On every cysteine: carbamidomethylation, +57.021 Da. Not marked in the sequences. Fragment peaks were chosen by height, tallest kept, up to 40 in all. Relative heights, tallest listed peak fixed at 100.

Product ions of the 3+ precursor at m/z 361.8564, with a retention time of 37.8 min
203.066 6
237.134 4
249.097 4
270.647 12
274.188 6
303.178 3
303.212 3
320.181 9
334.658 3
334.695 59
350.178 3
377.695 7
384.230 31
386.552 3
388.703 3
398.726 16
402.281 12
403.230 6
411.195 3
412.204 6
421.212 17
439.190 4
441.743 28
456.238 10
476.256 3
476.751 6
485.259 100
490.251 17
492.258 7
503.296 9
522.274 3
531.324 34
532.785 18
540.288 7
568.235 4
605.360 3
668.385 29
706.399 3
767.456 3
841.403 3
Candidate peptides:
- (+43.01)-ASDVHEVRK (prob. 0.99)
Formula: C44H74N16O16
Theoretical neutral mass: 1082.5469 Da
Precursor mass error: +0.5 ppm
Bonds covered: 7 of 8
Protein match: Pyruvate kinase PKM (PKM, P14618)
Residues: 248-256
Organism: Homo sapiens
Ion assignments:
303.21  y2+
402.28  y3+
531.32  y4+
668.39  y5+
334.70  y5++
767.46  y6+
384.23  y6++
441.74  y7++
485.26  y8++
476.26  y8-H2O++
476.75  y8-NH3++
203.07  int SD
237.13  int VH
522.27  int HEVR

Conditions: Sample source (organism): Homo sapiens. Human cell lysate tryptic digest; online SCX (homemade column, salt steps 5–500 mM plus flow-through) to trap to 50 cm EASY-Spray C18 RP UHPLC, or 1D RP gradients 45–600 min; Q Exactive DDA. Experimental condition: material: cell lysate tryptic digest; method: 1D RP UHPLC-MS/MS, 480 min gradient. Enzyme: trypsin. Frag. method: HCD.